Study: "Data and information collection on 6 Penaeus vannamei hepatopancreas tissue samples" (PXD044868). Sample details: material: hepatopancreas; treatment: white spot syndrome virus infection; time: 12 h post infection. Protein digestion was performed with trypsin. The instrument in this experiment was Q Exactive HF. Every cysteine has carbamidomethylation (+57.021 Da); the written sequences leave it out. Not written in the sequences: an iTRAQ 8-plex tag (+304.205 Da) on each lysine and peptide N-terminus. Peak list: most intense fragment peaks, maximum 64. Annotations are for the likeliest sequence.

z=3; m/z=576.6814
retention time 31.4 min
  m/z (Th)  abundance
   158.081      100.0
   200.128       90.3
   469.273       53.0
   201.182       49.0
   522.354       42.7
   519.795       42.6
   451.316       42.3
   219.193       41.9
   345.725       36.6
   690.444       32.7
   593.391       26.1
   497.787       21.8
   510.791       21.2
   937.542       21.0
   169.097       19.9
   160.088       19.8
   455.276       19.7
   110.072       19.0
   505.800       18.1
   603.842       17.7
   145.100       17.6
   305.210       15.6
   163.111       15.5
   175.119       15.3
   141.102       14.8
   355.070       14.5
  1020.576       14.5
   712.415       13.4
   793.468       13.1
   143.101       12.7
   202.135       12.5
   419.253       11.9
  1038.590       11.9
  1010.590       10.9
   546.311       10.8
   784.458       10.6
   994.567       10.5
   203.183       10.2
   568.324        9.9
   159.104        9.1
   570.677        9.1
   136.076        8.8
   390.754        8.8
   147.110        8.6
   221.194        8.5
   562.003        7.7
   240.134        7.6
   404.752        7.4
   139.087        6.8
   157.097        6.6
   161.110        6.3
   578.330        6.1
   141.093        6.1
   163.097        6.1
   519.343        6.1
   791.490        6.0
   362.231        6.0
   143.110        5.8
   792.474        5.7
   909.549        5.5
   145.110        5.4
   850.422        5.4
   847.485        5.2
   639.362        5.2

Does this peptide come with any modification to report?
Nope.

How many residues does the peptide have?
It has 10 residues.

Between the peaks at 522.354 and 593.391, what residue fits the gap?
Gap of 71.037 observed, consistent with residue mass 71.037 for alanine (A).

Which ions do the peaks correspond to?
[(451.316, "y1 +K"), (522.354, "y2 +A"), (593.391, "y3 +A"), (690.444, "y4 +P"), (345.725, "y4^2"), (791.490, "y5 +T"), (404.752, "b4^2"), (937.542, "b5 +E"), (469.273, "b5^2"), (1038.590, "b6 +T"), (519.795, "b6^2"), (568.324, "b7^2 +P"), (603.842, "b8^2 +A"), (639.362, "b9^2 +A"), (1020.576, "b6-18"), (510.791, "b6-18^2"), (909.549, "a5"), (1010.590, "a6"), (570.677, "prec-18^3"), (240.134, "int. PAA"), (305.210, "whole tag")]

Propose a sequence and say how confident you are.
RLSFETPAAK
Est. probability: 0.99
Not ruled out: none in contention

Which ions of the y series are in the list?
y1, y2, y3, y4 and y5.

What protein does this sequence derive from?
Nucleolar and coiled-body phosphoprotein 1 (C7M84_018685, A0A423SGR0), residues 9 to 18.

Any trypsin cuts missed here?
1 missed, following R1.